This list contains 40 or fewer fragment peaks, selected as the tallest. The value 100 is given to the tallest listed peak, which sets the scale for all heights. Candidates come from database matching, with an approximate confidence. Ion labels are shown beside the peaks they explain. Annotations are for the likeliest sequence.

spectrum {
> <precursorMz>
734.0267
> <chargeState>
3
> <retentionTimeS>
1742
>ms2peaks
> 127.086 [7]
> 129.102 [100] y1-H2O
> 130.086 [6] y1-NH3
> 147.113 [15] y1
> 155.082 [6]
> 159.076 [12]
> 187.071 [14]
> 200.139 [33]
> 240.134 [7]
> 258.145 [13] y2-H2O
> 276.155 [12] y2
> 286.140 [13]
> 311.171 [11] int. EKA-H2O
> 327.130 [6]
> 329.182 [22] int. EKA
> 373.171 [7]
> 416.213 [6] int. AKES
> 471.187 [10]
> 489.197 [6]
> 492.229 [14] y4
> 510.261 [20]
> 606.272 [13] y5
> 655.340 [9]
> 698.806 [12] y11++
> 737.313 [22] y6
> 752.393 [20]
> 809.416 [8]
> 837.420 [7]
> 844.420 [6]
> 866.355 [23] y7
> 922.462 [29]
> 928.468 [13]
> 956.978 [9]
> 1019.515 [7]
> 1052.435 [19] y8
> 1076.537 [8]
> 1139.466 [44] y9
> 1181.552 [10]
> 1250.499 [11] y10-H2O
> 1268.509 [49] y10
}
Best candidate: LKSFEKAKESWEMNSEEK, probability 0.99
Mods: none
Cleavages seen: 10 of 17

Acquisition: Biological source: Homo sapiens. Recorded for this sample: clinical group: histologically normal; time: adult; material: urinary bladder; extract: basic reversed-phase peptide fractionation; method: basic reversed-phase fractionation, LTQ Orbitrap Elite; fraction: 14. The technique used to fragment the peptides was HCD.